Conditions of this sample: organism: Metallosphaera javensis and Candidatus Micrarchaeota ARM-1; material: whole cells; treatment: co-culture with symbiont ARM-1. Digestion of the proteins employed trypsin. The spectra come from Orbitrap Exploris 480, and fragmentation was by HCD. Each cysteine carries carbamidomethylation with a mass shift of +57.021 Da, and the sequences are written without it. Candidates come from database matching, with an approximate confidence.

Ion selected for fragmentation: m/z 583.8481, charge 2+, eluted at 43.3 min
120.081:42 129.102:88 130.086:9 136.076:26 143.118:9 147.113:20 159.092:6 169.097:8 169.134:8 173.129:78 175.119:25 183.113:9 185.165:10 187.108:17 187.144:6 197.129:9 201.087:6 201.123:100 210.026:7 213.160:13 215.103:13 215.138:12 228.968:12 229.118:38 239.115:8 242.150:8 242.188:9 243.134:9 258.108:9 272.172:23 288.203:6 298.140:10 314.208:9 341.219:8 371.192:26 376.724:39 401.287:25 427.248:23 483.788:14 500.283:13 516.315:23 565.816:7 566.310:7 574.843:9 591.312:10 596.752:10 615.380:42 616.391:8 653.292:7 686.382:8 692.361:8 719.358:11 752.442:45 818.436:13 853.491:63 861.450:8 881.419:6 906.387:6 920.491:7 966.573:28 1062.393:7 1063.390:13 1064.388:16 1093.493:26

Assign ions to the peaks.
175.119 is y1 +R; 288.203 is y2 +I; 401.287 is y3 +I; 516.315 is y4 +D; 615.380 is y5 +V; 752.442 is y6 +H; 376.724 is y6++; 853.491 is y7 +T; 427.248 is y7++; 966.573 is y8 +L; 483.788 is y8++; 201.123 is b2 +SL; 314.208 is b3 +L; 183.113 is b2-H2O; 173.129 is a2; 574.843 is prec-H2O++; 187.108 is int VD-CO; 187.144 is int LT-CO; 197.129 is int LT-H2O; 215.103 is int VD; 215.138 is int LT; 229.118 is int DI; 239.115 is int TH

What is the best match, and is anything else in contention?
SLLTHVDIIR
ID confidence: 0.99

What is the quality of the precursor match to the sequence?
We calculate m/z 583.8482, so the error is -0.2 ppm.

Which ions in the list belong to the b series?
b2 and b3.

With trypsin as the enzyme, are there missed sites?
No missed sites.

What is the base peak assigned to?
m/z 201.123 = b2; the first 2 residues (SL), charge 1+.